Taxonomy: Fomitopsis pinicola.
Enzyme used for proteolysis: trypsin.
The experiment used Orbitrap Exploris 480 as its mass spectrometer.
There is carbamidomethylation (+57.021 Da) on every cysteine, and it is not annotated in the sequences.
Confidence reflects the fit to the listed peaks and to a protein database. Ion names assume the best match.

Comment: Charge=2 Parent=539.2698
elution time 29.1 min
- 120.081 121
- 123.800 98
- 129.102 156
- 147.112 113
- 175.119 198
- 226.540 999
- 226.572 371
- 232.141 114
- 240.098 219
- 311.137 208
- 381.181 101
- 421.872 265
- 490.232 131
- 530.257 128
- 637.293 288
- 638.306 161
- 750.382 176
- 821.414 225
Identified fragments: 637.293 y5; 821.414 y7; 240.098 b2-17; 311.137 b3-17; 175.119 y1; 750.382 y6; 490.232 y4; 530.257 precursor-18(2+); 120.081 imm(F); 232.141 y2
Leading candidate: QQAIFEEGR
Est. probability: 0.99
Also possible: n/a
Molecular formula: C46H72N14O16 | Calculated monoisotopic mass: 1076.5251 Da | Mass error: -0.0 ppm | Share of listed intensity explained: 44% | Backbone bonds with an ion: 6 of 8 | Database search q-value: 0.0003